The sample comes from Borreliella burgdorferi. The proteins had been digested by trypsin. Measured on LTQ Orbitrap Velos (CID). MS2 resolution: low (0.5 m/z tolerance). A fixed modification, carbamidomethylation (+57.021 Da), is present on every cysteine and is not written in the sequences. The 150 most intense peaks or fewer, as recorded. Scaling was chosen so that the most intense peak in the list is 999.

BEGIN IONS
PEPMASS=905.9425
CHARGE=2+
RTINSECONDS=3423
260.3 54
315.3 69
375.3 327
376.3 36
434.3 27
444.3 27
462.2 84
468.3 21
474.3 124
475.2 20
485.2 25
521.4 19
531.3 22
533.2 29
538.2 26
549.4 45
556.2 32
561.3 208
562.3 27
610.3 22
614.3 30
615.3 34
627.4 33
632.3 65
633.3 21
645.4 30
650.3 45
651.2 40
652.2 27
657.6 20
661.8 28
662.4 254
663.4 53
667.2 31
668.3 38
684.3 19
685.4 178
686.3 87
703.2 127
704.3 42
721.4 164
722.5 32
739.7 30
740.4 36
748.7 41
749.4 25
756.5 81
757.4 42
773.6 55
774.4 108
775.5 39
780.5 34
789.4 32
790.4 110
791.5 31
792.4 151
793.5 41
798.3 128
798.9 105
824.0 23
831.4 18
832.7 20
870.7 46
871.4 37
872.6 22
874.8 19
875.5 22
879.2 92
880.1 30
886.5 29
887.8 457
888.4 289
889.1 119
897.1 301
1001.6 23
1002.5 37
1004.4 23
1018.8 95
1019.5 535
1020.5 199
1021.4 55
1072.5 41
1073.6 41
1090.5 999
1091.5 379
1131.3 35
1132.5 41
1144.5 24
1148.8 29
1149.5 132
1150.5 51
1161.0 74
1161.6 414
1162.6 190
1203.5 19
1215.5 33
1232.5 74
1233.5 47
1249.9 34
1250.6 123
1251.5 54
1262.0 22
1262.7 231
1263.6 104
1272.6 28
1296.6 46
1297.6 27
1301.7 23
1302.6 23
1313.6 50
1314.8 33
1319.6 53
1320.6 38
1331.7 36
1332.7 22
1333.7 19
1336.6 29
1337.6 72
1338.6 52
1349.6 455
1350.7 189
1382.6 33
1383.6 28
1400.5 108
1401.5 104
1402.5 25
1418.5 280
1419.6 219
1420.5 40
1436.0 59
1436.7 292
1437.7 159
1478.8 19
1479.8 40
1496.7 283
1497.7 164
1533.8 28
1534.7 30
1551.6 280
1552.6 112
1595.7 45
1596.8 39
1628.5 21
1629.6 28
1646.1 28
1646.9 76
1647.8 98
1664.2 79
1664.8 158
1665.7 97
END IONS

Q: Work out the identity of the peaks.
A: y2 +IK (260.3) | y3 +D (375.3) | y4 +V (474.3) | y5 +S (561.3) | y6 +T (662.4) | y7 +Q (790.4) | y9 +DN (1019.5) | y10 +A (1090.5) | y11 +A (1161.6) | y12 +T (1262.7) | y13 +S (1349.6) | y14 +F (1496.7) | y15 +V (1595.7) | y15^2 (798.3) | b3 +SQV (315.3) | b4 +F (462.2) | b5 +S (549.4) | b6 +T (650.3) | b7 +A (721.4) | b8 +A (792.4) | b11 +DNQ (1149.5) | b12 +T (1250.6) | b13 +S (1337.6) | b14 +V (1436.7) | b15 +D (1551.6) | b16 +I (1664.8) | y6-NH3 (645.4) | y8-H2O (886.5) | y9-H2O (1001.6) | y9-NH3 (1002.5) | y10-H2O (1072.5) | y13-H2O (1331.7) | y14-H2O (1478.8) | y14-NH3 (1479.8) | b4-H2O (444.3) | b5-H2O (531.3) | b6-H2O (632.3) | b7-H2O (703.2) | b8-H2O (774.4) | b10-NH3 (1004.4) | b11-NH3 (1132.5) | b12-H2O (1232.5) | b13-H2O (1319.6) | b15-H2O (1533.8) | b15-NH3 (1534.7) | b16-H2O (1646.9) | b16-NH3 (1647.8) | a4 (434.3) | a5 (521.4) | precursor-H2O^2 (897.1) | y3 M+1 (376.3) | y4 M+1 (475.2) | y5 M+1 (562.3) | y6 M+1 (663.4) | b7 M+1 (722.5) | y7 M+1 (791.5) | b8 M+1 (793.5) | y9 M+1 (1020.5) | y10 M+1 (1091.5) | b11 M+1 (1150.5) | y11 M+1 (1162.6) | b12 M+1 (1251.5) | y12 M+1 (1263.6) | b13 M+1 (1338.6) | y13 M+1 (1350.7) | b14 M+1 (1437.7) | y14 M+1 (1497.7) | b15 M+1 (1552.6) | y15 M+1 (1596.8) | b16 M+1 (1665.7)

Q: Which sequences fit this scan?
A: SQVFSTAADNQTSVDIK
Probability correct: 0.99